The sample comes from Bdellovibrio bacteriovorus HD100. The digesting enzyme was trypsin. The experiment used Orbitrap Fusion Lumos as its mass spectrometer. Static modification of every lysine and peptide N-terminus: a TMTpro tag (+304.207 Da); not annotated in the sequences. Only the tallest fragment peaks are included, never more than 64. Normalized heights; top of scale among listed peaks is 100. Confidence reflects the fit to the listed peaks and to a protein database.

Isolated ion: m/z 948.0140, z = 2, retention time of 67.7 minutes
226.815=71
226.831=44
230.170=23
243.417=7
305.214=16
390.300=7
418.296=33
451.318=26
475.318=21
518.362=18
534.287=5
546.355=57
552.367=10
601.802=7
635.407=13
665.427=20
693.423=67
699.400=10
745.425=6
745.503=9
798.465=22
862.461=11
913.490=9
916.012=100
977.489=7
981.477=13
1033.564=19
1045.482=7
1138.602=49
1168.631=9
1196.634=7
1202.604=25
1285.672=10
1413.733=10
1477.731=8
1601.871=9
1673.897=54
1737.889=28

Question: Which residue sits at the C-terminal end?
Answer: K, lysine.

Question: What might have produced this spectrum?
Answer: LGAFPQDYM(ox)TK (prob. 99%)

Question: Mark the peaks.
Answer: y1 = 451.32, y2 = 552.37, y3 = 699.40, y4 = 862.46, y5 = 977.49, y7 = 1202.60, y7^2 = 601.80, y10 = 1477.73, b1 = 418.30, b2 = 475.32, b3 = 546.36, b4 = 693.42, b7 = 1033.56, b8 = 1196.63, y4-64 = 798.47, y5-64 = 913.49, y7-64 = 1138.60, y8-64 = 1285.67, y10-64 = 1413.73, a1 = 390.30, a3 = 518.36, a4 = 665.43, a8 = 1168.63, prec-64^2 = 916.01, cleaved tag = 305.21

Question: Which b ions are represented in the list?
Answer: b1, b2, b3, b4, b7 and b8.

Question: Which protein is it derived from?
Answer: Putative regulator for granula-associated protein (Bd0223, Q6MR75), residues 105 to 115.

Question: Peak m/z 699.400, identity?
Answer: The signal at m/z 699.400 is annotated y3: the last 3 residues (MTK), charge 1+.

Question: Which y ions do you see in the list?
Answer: y1, y2, y3, y4, y5, y7 and y10.